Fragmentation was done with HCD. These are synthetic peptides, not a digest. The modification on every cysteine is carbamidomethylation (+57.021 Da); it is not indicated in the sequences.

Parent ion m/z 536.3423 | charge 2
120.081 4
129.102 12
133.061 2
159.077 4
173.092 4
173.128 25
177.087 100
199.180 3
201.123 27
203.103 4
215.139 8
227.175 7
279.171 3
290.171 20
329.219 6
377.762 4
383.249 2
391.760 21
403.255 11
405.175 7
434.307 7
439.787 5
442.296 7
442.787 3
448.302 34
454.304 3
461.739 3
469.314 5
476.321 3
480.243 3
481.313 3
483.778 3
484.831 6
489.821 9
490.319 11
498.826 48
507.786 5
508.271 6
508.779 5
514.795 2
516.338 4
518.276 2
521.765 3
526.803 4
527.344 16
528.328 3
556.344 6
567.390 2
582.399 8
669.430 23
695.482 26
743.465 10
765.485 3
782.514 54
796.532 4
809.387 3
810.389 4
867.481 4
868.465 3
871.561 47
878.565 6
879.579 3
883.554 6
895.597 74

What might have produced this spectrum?
TVKLNLLITG 0.99

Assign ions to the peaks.
ion	m/z
y2-H2O+	159.08
a2+	173.13
y2+	177.09
int. LL-CO	199.18
b2+	201.12
int. IT	215.14
int. LL	227.18
y3+	290.17
b3+	329.22
b7-NH3++	383.25
b7++	391.76
y4+	403.26
b8-NH3++	439.79
b8++	448.30
int. LNLL	454.30
int. KLNL	469.31
b9-H2O++	489.82
b9-H2O++ M+1	490.32
b9++	498.83
y5+	516.34
b5+	556.34
b6+	669.43
y7+	743.47
b7-NH3+	765.49
b7+	782.51
y8+	871.56
b8-NH3+	878.57
b8+	895.60

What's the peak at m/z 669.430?
Ion: b6+. m/z: 669.430. Corresponds to the first 6 residues (TVKLNL), charge 1+.

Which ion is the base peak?
Peak m/z 177.087 -> y2+: the last 2 residues (TG), charge 1+.